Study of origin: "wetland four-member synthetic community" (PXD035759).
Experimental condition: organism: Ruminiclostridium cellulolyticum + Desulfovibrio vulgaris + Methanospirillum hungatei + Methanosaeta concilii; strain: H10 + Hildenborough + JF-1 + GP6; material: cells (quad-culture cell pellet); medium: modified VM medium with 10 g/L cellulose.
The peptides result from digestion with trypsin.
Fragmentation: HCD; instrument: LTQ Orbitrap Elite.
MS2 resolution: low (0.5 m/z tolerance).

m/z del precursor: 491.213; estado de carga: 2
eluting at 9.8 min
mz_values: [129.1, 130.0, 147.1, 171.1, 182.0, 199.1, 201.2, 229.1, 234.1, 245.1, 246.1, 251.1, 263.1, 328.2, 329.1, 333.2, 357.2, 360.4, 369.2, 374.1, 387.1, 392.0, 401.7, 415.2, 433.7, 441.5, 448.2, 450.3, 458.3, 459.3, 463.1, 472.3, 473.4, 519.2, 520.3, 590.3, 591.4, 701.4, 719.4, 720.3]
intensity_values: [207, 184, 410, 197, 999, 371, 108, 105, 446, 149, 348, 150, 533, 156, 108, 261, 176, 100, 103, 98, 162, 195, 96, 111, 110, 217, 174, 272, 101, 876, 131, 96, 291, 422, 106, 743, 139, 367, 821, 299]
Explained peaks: y1 at 147.1, y2 at 234.1, y3 at 333.2, y4 at 448.2, y5 at 519.2, y6 at 590.3, y7 at 719.4, y7++ at 360.4, y8++ at 433.7, b2 at 263.1, b3 at 392.0, b4 at 463.1, y1-H2O at 129.1, b2-H2O at 245.1, b3-H2O at 374.1, y5 13C at 520.3, y6 13C at 591.4, y7 13C at 720.3
Rank 1: DM[+15.9949]EAADVSK (secure)
Mods: oxidation on M2; Molecular formula: C38H64N10O18S; Explained intensity: 49%; Measured neutral mass: 980.411 Da